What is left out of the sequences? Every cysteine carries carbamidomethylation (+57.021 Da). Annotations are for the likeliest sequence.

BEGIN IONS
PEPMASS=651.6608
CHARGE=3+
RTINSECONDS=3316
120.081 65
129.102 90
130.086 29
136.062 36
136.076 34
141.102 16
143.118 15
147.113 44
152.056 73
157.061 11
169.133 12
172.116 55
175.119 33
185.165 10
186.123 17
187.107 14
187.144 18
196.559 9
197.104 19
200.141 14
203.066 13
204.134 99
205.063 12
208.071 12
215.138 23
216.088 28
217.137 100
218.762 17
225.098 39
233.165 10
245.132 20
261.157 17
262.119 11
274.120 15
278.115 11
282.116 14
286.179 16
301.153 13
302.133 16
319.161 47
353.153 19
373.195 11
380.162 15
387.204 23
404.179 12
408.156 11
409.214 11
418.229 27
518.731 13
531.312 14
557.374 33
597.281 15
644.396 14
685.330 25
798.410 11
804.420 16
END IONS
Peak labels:
129.10: y(1)-H2O
130.09: y(1)-NH3
147.11: y(1)
186.12: y(2)-H2O
187.11: y(2)-NH3
204.13: y(2)
217.14: a(2)
245.13: b(2)
301.15: y(3)-H2O
302.13: y(3)-NH3
319.16: y(3)
353.15: int THN
387.20: int LCL
418.23: y(4)
518.73: b(10) 2+
531.31: y(5)
597.28: b(6)
644.40: y(6)
804.42: y(7)
Possible peptides: {"MISHGASTHNLCLLVDGK": "near certain"}
Calculated monoisotopic mass: 1951.9608 Da
Intensity explained: 44%
Bond coverage: 10 of 17
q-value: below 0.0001
Protein match: Aspartokinase (lysC, B4EYR9)
Protein positions: 425-442
Order not shown by the fragments: M1-I2, S3-A6, S7-N10

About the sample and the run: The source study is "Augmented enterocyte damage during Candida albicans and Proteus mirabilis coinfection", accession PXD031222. The study covers Candida albicans and Proteus mirabilis HI4320. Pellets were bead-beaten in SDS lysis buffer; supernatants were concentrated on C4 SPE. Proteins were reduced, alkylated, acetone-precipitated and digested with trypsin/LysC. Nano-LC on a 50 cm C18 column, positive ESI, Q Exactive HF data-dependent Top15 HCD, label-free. Experimental condition: strain: HI4320; medium: KBM cell culture medium; treatment: none (unconditioned medium); time: 5 h. Digestion protease: trypsin. The measurements were made on Q Exactive HF.